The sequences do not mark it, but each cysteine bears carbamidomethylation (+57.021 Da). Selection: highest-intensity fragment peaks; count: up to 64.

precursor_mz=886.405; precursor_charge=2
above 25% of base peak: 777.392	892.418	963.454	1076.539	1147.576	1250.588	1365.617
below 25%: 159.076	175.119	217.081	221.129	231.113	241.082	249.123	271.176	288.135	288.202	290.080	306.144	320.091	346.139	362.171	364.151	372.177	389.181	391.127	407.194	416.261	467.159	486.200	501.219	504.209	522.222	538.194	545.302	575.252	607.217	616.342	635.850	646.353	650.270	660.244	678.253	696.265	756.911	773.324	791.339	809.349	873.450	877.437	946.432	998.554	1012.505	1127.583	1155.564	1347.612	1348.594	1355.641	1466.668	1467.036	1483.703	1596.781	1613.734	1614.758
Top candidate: TFTDCALAN(deam)MTEQIR
Estimated confidence: moderate
Runners-up: TFDTCALAN(deam)MTEQIR [very low]
The order of two neighbouring residues is in doubt.
Peaks accounted for for the first candidate:
y1	175.119
int(TD)	217.081
a2	221.129
b2-H2O	231.113
b2	249.123
y2-NH3	271.176
y2	288.202
int(FTD-H2O)	346.139
int(FTD)	364.151
y3	416.261
y4	545.302
b5-H2O	607.217
y5	646.353
b6-H2O	678.253
b6	696.265
y6	777.392
b7-H2O	791.339
b7	809.349
y7	892.418
y8-NH3	946.432
y8	963.454
y9	1076.539
y10	1147.576

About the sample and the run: This one is from Homo sapiens. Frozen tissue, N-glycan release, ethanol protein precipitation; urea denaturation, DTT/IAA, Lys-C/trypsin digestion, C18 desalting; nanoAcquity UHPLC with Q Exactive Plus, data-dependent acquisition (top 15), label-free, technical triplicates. The sample: material: lung tissue; clinical group: lung adenocarcinoma tumor; method: nanoLC-MS/MS, Q Exactive Plus, data-dependent, label-free. The spectra were recorded with HCD fragmentation.